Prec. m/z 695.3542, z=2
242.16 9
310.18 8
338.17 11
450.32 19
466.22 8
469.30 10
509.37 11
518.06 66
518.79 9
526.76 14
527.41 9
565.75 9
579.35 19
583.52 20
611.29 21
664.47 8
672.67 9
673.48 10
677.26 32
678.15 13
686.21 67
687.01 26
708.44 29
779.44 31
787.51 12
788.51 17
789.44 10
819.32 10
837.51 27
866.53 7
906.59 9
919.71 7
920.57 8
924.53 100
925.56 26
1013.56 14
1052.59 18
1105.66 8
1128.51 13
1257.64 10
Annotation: a3 (310.18), b3 (338.17), y3 (450.32), b4 (466.22), y8-H2O++ (518.06), y8++ (526.76), y4 (579.35), y9++ (583.52), b6-H2O (664.47), precursor-H2O++ (686.21), y5 (708.44), y6 (837.51), y7-H2O (906.59), y7 (924.53), y7 13C (925.56), y8 (1052.59)
Putative peptide: [Gln->pyro-Glu]-QLIQSEEEFKR
ID confidence: 99%
Modified residues: cyclisation to pyroglutamate on the N-terminus; Elemental formula: C61H96N16O21; Monoisotopic mass: 1388.6936 Da; Error: +0.2 ppm; Intensity explained: 59%; Cleavages seen: 7 of 10; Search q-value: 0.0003; Source protein: Monothiol bacilliredoxin BrxC (brxC, P39914); Taxon: Bacillus subtilis; Order not fixed by the main ion series: Q1-L2, F9-R11

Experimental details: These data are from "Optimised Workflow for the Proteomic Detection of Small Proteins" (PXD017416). The sample was taken from Bacillus subtilis subsp. subtilis str. 168. Digestion was done with trypsin. Ions fragmented via CID. Fragments were measured at unit resolution, so match them within 0.5 m/z.